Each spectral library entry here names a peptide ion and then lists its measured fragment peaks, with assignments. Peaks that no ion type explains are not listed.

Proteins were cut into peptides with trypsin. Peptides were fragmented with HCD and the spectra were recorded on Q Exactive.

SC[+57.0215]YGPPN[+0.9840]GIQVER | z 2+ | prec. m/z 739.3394
127.086 3 internal GP-CO
133.042 2 C(cam) immonium
136.075 26 Y immonium
155.081 3 internal GP
175.118 7 y1
220.074 9 a2
248.069 55 b2
296.105 2 internal C[+57.0215]Y-CO
304.160 5 y2
310.140 2 internal PPN[+0.9840]
318.142 1 internal YGP
324.098 1 internal C[+57.0215]Y
367.159 1 internal GPPN[+0.9840]
381.120 2 internal C[+57.0215]YG
393.119 2 b3-H2O
403.227 5 y3
411.132 7 b3
440.158 2 a4
450.142 3 b4-H2O
457.237 6 y8++
468.152 7 b4
496.761 2 y9-H2O++
505.764 100 y9++
531.287 7 y4
534.276 7 y10++
615.806 6 y11++
644.369 1 y5
695.822 1 y12++
701.391 17 y6
816.421 5 y7
913.469 26 y8
947.386 2 b9
992.506 2 y9-H2O
993.497 2 y9-NH3
1010.521 53 y9
1067.542 62 y10
1230.605 28 y11
How sure: near certain

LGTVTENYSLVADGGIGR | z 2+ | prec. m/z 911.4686
136.075 18 Y immonium
143.117 11 a2
171.112 13 b2
175.118 25 y1
201.122 16 internal TV
230.077 11 internal DGG
232.139 18 y2
254.148 29 b3-H2O
272.159 29 b3
353.216 20 b4-H2O
454.268 11 b5-H2O
459.265 51 y5
574.294 22 y6
583.305 13 b6-H2O
645.330 79 y7
698.334 12 b7-NH3
744.401 49 y8
857.480 31 y9
902.457 21 precursor-H2O++
944.512 100 y10
1107.574 46 y11
1221.620 54 y12
1350.655 47 y13
1451.706 77 y14
How sure: near certain

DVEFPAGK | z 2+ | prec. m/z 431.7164
70.066 22 P immonium
72.081 23 V immonium
84.045 6 E-H2O immonium
84.081 7 K-NH3 immonium
88.040 5 a1
102.055 8 E immonium
120.081 18 F immonium
129.102 7 y1-H2O
141.102 3 internal PA-CO
147.112 5 y1
169.096 7 internal PA
186.123 3 y2-H2O
187.107 100 a2
201.123 3 internal VE-CO
204.133 11 y2
215.102 17 b2
226.118 3 internal PAG
229.116 4 internal VE
275.169 4 y3
354.211 3 y4-H2O
372.222 36 y4
519.291 13 y5
630.320 8 y6-H2O
648.332 19 y6
How sure: near certain